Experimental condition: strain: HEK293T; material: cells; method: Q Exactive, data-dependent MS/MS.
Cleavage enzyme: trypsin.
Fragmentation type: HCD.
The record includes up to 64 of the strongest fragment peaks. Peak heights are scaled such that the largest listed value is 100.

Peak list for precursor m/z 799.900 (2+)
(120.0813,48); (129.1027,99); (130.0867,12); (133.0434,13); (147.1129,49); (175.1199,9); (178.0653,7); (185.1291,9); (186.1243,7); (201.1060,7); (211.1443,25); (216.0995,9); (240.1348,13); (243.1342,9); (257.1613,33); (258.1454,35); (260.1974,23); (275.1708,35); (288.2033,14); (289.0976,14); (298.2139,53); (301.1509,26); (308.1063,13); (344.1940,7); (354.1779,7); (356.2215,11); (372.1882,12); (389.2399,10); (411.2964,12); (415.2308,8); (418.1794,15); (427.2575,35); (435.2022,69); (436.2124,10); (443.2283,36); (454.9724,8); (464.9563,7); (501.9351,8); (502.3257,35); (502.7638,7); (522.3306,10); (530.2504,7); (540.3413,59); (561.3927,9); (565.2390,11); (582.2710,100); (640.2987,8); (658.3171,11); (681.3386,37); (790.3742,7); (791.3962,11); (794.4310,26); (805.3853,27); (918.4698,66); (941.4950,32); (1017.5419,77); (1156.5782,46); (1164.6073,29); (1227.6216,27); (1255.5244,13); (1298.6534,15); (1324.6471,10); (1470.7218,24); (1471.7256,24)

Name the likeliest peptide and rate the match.
* KGDAASQFLVFC(cam)QK (strong)

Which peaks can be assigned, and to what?
immonium F = 120.0813; y1-H2O = 129.1027; y1-NH3 = 130.0867; immonium C(cam) = 133.0434; y1 = 147.1129; b2 = 186.1243; internal SQ = 216.0995; y2-H2O = 257.1613; y2-NH3 = 258.1454; y2 = 275.1708; internal C(cam)Q = 289.0976; b3 = 301.1509; internal FC(cam) = 308.1063; a4 = 344.1940; b4-H2O = 354.1779; b4 = 372.1882; a5 = 415.2308; y3-NH3 = 418.1794; y3 = 435.2022; b5 = 443.2283; y4-NH3 = 565.2390; y4 = 582.2710; b7-H2O = 640.2987; b7 = 658.3171; y5 = 681.3386; precursor-NH3^2 = 791.3962; y6 = 794.4310; b8 = 805.3853; b9 = 918.4698; y7 = 941.4950; b10 = 1017.5419; y9 = 1156.5782; b11 = 1164.6073; y10 = 1227.6216; y11 = 1298.6534; b12 = 1324.6471; y13 = 1470.7218; y13 iso1 = 1471.7256

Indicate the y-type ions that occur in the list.
y1, y2, y3, y4, y5, y6, y7, y9, y10, y11 and y13.

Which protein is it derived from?
Histone-lysine N-methyltransferase NSD2 (NSD2, O96028), residues 453 to 466.